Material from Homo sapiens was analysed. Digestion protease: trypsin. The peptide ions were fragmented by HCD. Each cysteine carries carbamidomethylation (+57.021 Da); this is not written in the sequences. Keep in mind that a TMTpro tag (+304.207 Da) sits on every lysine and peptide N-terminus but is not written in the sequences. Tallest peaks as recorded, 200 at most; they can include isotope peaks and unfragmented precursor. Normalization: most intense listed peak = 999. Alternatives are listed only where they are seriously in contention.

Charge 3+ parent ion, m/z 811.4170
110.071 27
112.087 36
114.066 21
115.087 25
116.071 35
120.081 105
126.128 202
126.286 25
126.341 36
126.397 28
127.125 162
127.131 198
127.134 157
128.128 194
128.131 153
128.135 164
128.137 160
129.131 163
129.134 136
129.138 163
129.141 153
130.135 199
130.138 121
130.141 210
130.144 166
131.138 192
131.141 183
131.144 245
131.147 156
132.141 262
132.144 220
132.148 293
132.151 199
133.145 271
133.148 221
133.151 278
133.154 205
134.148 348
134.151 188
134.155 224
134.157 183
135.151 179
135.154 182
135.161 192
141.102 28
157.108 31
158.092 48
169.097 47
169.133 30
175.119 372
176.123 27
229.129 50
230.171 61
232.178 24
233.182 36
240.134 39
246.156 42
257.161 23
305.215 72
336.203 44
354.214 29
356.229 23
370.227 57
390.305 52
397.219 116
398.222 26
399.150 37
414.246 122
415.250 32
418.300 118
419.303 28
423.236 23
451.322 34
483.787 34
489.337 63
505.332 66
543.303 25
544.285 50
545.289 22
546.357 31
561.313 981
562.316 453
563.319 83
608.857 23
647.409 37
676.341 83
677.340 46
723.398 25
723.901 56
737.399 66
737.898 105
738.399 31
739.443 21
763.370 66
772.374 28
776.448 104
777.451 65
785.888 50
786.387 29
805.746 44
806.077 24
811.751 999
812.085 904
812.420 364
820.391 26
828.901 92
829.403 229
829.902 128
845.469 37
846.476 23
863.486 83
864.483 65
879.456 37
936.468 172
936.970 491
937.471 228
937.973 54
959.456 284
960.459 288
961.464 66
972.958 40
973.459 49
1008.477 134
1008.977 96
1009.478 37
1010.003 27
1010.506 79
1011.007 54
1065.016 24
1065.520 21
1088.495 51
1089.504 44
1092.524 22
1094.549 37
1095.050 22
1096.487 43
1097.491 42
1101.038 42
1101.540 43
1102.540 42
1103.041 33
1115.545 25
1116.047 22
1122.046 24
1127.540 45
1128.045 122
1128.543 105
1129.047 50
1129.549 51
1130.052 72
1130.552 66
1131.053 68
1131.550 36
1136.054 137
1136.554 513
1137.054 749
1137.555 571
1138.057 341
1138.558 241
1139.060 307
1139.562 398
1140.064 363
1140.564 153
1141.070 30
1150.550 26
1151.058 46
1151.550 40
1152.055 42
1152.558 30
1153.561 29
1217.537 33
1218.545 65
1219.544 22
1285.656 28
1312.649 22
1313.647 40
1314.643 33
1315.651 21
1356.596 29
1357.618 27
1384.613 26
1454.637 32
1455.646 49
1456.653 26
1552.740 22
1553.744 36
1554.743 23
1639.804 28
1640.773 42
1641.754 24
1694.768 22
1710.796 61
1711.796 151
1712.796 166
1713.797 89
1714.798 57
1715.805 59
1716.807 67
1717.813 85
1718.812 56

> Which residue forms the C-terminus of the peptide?
R = arginine.

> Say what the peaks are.
175.12 → y1
246.16 → y2
414.25 → y4
561.31 → y5
676.34 → y6
959.46 → y9
1088.50 → y10
1217.54 → y11
828.90 → y15++
418.30 → b1
489.34 → b2
546.36 → b3
647.41 → b4
776.45 → b5
863.49 → b6
737.40 → b11++
936.47 → b15++
1010.00 → b16++
157.11 → y1-H2O
158.09 → y1-NH3
229.13 → y2-NH3
397.22 → y4-NH3
544.29 → y5-NH3
1552.74 → y14-NH3
820.39 → y15-NH3++
845.47 → b6-H2O
390.31 → a1
805.75 → parent-NH3+++
141.10 → int(PA-CO)
169.10 → int(PA)
240.13 → int(PAA)
399.15 → int(PGED)
112.09 → imm. R-NH3
120.08 → imm. F
305.22 → cleaved tag
126.13 → reporter ion
127.13 → reporter ion
127.13 → reporter ion
127.13 → reporter ion
128.13 → reporter ion
128.13 → reporter ion
128.14 → reporter ion
128.14 → reporter ion
129.13 → reporter ion
129.13 → reporter ion
129.14 → reporter ion
129.14 → reporter ion
130.14 → reporter ion
130.14 → reporter ion
130.14 → reporter ion
130.14 → reporter ion
131.14 → reporter ion
131.14 → reporter ion
131.14 → reporter ion
131.15 → reporter ion
132.14 → reporter ion
132.14 → reporter ion
132.15 → reporter ion
132.15 → reporter ion
133.15 → reporter ion
133.15 → reporter ion
133.15 → reporter ion
133.15 → reporter ion
134.15 → reporter ion
134.15 → reporter ion
134.16 → reporter ion
134.16 → reporter ion
135.15 → reporter ion
135.15 → reporter ion
135.16 → reporter ion
176.12 → y1 isotope
398.22 → y4-NH3 isotope
415.25 → y4 isotope
419.30 → b1 isotope
545.29 → y5-NH3 isotope
562.32 → y5 isotope
563.32 → y5 2nd isotope
677.34 → y6 isotope
737.90 → b11++ isotope
738.40 → b11++ 2nd isotope
777.45 → b5 isotope
806.08 → parent-NH3+++ isotope
846.48 → b6-H2O isotope
864.48 → b6 isotope
960.46 → y9 isotope
961.46 → y9 2nd isotope
1089.50 → y10 isotope
1553.74 → y14-NH3 isotope
1554.74 → y14-NH3 2nd isotope

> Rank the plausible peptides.
LAGTESPVREEPGEDFPAAR (confidence 0.99)